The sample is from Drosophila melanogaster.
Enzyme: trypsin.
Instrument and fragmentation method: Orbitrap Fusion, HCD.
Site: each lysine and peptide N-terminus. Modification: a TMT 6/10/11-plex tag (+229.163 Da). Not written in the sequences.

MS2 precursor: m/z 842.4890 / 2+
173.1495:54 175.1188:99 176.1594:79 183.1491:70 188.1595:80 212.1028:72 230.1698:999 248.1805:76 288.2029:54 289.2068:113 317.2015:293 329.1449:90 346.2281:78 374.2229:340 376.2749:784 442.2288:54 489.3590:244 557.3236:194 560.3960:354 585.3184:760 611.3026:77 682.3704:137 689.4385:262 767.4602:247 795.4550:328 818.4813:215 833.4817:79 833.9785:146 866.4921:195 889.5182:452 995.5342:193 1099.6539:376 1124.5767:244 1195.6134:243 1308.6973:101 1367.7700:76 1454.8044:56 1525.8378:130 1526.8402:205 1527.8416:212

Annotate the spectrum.
ion	m/z
internal-PN	212.1028
cleaved tag	230.1698
a1	289.2068
b1	317.2015
a2	346.2281
b2	374.2229
y1	376.2749
y2	489.3590
a4	557.3236
y3	560.3960
b4	585.3184
internal-PIAEEA	611.3026
b5	682.3704
y4	689.4385
a6	767.4602
b6	795.4550
y5	818.4813
prec-H2O²⁺	833.4817
prec-NH3²⁺	833.9785
b7	866.4921
y6	889.5182
b8	995.5342
y8	1099.6539
b9	1124.5767
b10	1195.6134
b11	1308.6973
y11	1367.7700

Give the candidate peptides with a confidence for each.
* SGPNPIAEEAIK (confidence 99%)

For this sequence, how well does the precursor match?
With a calculated m/z of 842.4877, the error comes to +1.5 ppm.

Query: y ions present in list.
y1, y2, y3, y4, y5, y6, y8 and y11.